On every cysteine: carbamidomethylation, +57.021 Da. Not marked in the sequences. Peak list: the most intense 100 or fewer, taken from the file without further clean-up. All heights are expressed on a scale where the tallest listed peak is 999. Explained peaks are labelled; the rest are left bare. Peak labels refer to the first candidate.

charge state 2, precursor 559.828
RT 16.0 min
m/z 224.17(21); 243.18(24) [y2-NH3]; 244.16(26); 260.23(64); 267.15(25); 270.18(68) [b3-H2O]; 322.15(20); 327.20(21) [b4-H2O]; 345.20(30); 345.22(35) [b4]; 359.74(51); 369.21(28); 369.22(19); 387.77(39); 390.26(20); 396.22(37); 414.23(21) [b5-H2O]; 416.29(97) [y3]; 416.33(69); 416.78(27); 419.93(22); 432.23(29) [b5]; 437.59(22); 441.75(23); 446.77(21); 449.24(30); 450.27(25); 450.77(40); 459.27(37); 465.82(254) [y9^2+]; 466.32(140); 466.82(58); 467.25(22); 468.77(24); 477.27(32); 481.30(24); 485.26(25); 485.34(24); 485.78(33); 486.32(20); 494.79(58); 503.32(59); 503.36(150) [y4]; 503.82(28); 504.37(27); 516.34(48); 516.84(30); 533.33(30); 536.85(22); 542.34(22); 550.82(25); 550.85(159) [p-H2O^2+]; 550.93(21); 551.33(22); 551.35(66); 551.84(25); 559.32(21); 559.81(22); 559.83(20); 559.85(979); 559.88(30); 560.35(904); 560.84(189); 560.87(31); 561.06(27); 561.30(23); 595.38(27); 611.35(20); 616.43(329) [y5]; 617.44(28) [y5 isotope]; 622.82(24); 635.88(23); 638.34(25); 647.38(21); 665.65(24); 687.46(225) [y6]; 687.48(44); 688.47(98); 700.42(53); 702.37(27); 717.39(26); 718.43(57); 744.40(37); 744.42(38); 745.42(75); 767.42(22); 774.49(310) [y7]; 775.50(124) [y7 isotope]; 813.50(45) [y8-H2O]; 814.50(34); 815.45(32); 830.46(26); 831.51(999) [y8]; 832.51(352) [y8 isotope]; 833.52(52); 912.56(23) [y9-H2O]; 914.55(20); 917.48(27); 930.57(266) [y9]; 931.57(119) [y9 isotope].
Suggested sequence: STVGSAISRKL
Confidence: 0.99
Mods: none | Calculated monoisotopic mass: 1117.6455 Da | Backbone bonds with an ion: 7 of 10 | Protein match: Tumor protein D54 (TPD52L2, O43399) | Residues: 145-155

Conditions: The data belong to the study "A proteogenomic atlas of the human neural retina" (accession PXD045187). Organism(s): Homo sapiens. Conditions of this sample: material: neural retina; clinical group: healthy (no visual impairment). The peptides come from proteins digested with chymotrypsin. Acquisition was done on timsTOF Pro 2. Low-resolution MS/MS; allow 0.5 m/z on fragment masses.